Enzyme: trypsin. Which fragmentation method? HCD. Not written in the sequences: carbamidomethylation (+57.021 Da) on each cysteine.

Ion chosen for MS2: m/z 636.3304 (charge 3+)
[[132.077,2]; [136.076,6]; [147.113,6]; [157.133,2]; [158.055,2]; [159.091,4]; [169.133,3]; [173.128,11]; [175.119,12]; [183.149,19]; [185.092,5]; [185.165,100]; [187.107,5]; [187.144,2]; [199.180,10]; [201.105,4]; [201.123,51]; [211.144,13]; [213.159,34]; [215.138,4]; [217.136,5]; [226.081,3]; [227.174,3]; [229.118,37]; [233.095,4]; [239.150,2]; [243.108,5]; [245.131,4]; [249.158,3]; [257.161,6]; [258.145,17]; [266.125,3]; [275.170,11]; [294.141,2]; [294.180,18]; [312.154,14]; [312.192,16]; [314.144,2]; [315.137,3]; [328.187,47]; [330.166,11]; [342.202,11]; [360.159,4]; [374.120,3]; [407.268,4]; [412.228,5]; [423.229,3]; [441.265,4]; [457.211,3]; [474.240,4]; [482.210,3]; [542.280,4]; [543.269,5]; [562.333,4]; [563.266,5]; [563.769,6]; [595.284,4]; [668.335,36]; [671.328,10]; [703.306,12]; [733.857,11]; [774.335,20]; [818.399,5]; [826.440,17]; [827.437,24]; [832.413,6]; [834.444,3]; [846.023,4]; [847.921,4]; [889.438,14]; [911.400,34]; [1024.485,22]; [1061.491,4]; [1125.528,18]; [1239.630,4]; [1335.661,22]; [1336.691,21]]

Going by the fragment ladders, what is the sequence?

Neutral precursor mass: 1905.969 Da, from m/z 636.3304 at charge 3+.

Reading from the C-terminal end, the y series starts at water plus a proton (19.018):
y1 147.113: +128.095 = K
y2 275.170: +128.057 = Q
y3 412.228: +137.058 = H
y4 543.269: +131.041 = M
y5 703.306: +160.037 = C(+57.02)
y6 774.335: +71.029 = A
y7 911.400: +137.065 = H
y8 1024.485: +113.085 = L/I
y9 1125.528: +101.043 = T
y11 1335.661: +210.133 = maybe L/I + P; order not shown
Remaining mass between the last y ion and MH+: 571.32 = an unassigned stretch

b ladder as read from the N-terminus, with a proton (1.007) as the base:
b2 213.159: +212.152 = maybe L/I + V; order not shown
b3 328.187: +115.028 = D
b4 441.265: +113.078 = L/I

Across the two ladders, b 441.265 to the complement of y 1335.661: 131.06 = M

So far the sequence reads [212.152]DLM[210.133]TLHACMHQK, with masses in place of the unread parts. I and L are not distinguished.

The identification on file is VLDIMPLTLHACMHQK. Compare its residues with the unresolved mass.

212.152: VL, 212.152 by calculation
210.133: PL, 210.137 by calculation
Calculated mass 1905.963 Da; observed 1905.969 Da.

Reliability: 0.99
Explained peaks:
| m/z | ion |
|---|---|
| 147.113 | y1 |
| 183.149 | PL-CO internal |
| 185.165 | a2 |
| 187.144 | LT-CO internal |
| 201.123 | LD-CO internal |
| 211.144 | PL internal |
| 213.159 | b2 |
| 215.138 | LT internal |
| 217.136 | IM-CO internal |
| 229.118 | LD internal |
| 245.131 | IM internal |
| 257.161 | y2-H2O |
| 258.145 | y2-NH3 |
| 266.125 | HQ internal |
| 275.170 | y2 |
| 294.180 | PLT-H2O internal |
| 312.192 | PLT internal |
| 328.187 | b3 |
| 342.202 | LDI internal |
| 360.159 | DIM internal |
| 412.228 | y3 |
| 441.265 | b4 |
| 457.211 | DIMP internal |
| 543.269 | y4 |
| 562.333 | PLTLH internal |
| 563.266 | y9 2+ |
| 563.769 | y9 2+ iso1 |
| 668.335 | y11 2+ |
| 703.306 | y5 |
| 733.857 | y12 2+ |
| 774.335 | y6 |
| 847.921 | y14 2+ |
| 911.400 | y7 |
| 1024.485 | y8 |
| 1125.528 | y9 |
| 1335.661 | y11 |